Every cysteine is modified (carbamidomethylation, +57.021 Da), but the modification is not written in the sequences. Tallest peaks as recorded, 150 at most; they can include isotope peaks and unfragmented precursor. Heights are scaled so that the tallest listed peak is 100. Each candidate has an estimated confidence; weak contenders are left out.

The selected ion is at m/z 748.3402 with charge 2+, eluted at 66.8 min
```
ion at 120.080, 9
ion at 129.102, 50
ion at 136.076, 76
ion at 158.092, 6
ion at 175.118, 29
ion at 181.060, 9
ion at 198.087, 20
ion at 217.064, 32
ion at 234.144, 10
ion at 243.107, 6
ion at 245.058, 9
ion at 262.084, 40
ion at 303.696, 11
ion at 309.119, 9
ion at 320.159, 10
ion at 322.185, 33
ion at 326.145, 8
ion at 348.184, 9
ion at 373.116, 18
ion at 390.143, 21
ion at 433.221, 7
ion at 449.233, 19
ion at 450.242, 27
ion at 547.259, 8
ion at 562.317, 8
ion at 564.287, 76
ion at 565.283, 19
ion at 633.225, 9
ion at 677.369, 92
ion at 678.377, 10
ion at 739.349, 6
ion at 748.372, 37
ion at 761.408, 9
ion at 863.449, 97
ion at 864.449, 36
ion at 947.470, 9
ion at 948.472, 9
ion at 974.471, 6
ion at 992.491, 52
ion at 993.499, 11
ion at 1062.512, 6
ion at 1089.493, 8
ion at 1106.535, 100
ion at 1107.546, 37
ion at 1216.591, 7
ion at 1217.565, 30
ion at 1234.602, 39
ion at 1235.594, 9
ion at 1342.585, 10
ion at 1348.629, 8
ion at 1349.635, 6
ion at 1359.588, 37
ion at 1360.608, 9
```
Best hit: M(ox)NQNEWLNQFR
P(correct): 99%
Modified residues: oxidation on M1
Calculated monoisotopic mass: 1494.6674 Da
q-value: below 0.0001
Source protein: Uncharacterized protein (IGS65_000545, A0AAX1K3T2)
Organism: Streptococcus mutans
Neutral mass: 1494.666 Da
Stretches of unproven order: none
Peak labels: Imm-F at 120.08 | y1-NH3 at 158.09 | y1 at 175.12 | b2-CH4SO at 198.09 | int. NQ at 243.11 | b2-NH3 at 245.06 | b2 at 262.08 | y2 at 322.19 | b3-CH4SO at 326.15 | b3-NH3 at 373.12 | b3 at 390.14 | y3-NH3 at 433.22 | y3 at 450.24 | y4-NH3 at 547.26 | y4 at 564.29 | b5 at 633.23 | y5 at 677.37 | y5 13C at 678.38 | y6 at 863.45 | y6 13C at 864.45 | y7-H2O at 974.47 | y7 at 992.49 | y7 13C at 993.50 | y8 at 1106.54 | y8 13C at 1107.55 | y9-H2O at 1216.59 | y9-NH3 at 1217.57 | y9 at 1234.60 | y10 at 1348.63 | y10 13C at 1349.64

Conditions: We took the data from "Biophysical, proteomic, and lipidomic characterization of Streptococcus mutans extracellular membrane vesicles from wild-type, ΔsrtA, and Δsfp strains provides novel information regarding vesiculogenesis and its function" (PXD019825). The origin of the sample is Streptococcus mutans serotype C. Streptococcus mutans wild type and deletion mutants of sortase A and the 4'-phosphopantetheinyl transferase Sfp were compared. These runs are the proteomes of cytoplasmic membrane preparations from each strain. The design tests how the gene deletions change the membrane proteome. Experimental condition: material: cytoplasmic membrane; medium: Terleckyj defined medium; genotype: srtA deletion. Peptides were generated by digestion with trypsin. MS used: Q Exactive HF.